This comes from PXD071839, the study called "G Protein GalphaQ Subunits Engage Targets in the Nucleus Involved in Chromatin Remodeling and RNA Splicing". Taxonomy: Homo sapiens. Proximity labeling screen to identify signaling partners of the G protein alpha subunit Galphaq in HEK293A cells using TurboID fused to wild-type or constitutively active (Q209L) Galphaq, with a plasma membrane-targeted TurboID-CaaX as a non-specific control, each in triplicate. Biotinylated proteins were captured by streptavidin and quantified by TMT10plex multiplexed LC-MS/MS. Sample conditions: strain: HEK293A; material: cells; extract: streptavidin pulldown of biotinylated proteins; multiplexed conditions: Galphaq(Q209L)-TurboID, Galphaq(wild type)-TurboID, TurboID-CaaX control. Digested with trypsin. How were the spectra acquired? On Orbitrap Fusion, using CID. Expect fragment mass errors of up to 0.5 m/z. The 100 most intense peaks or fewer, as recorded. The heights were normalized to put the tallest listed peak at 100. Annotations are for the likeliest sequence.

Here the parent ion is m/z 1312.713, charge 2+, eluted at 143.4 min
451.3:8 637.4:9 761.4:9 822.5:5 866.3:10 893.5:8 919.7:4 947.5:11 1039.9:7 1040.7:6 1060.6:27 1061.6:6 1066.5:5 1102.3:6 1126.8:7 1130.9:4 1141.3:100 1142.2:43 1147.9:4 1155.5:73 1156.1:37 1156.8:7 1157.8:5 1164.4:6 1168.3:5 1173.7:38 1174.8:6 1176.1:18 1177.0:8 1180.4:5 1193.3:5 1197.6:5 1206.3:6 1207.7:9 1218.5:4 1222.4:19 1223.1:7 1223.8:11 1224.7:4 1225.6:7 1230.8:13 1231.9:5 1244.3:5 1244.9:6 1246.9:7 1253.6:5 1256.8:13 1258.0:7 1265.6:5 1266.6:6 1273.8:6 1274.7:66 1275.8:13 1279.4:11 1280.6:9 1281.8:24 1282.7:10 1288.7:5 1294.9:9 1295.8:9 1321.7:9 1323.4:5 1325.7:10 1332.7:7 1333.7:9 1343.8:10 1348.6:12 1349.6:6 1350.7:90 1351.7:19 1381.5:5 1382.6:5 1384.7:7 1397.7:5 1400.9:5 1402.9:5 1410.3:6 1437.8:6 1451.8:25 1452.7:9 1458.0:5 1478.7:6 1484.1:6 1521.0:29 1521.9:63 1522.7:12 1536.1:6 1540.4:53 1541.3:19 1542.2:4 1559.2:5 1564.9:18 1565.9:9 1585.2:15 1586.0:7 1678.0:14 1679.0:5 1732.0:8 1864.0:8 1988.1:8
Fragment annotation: [(1350.7, "y10"), (1274.7, "b8"), (1173.7, "b7"), (1060.6, "b6"), (1451.8, "y11"), (1281.8, "y9"), (1351.7, "y10 isotope"), (1564.9, "y12"), (1678.0, "y13"), (1256.8, "b8-H2O"), (1275.8, "b8 isotope"), (947.5, "b5"), (1282.7, "y9 isotope"), (1325.7, "b9-H2O"), (1343.8, "b9"), (761.4, "b4"), (1452.7, "y11 isotope"), (1565.9, "y12 isotope"), (637.4, "y2"), (1333.7, "y10-NH3"), (1207.7, "y8-NH3"), (1864.0, "y14"), (893.5, "y5"), (1988.1, "b16"), (1732.0, "b13"), (451.3, "y1"), (1156.8, "b7-NH3"), (1258.0, "b8-H2O isotope"), (1332.7, "y10-H2O"), (1246.9, "a8"), (1174.8, "b7 isotope"), (1061.6, "b6 isotope"), (822.5, "y4"), (1157.8, "b7-NH3 isotope"), (1400.9, "b10"), (1679.0, "y13 isotope"), (1224.7, "y8"), (919.7, "a5")]
Candidate: [TMTpro]-INTQWLLTS[Dehydrated]GTTEANAWK[TMTpro]
Probability correct: 0.90
Formula: C107[13C]14H188N26[15N]4O34
Calculated mass: 2623.4255 Da
Matched intensity: 41%
Bonds covered: 11 of 17
Protein: Streptavidin (P22629)
Protein positions: 128-145
Protein's organism: Streptomyces avidinii
Observed mass: 2623.411 Da
Order not fixed by the main ion series: I1-Q4, T11-E13, N15-A16